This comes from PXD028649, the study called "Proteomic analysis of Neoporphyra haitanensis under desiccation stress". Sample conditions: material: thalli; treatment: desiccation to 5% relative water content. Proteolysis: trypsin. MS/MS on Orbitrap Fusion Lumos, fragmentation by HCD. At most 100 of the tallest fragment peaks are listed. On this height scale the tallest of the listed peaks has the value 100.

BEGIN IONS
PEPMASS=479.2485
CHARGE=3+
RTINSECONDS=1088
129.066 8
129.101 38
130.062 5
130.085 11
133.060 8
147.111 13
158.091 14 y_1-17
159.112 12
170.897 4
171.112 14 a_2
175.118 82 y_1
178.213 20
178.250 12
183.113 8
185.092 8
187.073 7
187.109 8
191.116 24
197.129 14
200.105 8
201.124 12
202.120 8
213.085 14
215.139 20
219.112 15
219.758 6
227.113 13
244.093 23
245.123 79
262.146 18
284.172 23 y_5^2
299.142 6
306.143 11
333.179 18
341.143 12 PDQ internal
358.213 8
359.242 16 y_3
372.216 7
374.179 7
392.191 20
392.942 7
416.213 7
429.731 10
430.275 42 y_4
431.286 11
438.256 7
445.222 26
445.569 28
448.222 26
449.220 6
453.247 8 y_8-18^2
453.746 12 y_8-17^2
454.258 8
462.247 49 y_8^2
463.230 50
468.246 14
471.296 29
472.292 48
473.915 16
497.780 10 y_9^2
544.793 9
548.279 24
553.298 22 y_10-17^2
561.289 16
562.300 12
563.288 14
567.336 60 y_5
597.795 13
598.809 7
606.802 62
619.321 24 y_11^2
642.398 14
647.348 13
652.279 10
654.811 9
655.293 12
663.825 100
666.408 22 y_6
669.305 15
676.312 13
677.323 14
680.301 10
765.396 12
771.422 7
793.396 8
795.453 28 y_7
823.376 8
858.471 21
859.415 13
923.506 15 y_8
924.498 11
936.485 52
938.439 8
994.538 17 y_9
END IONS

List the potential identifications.
TPDQAQEVHAALR
Confidence in the match: near certain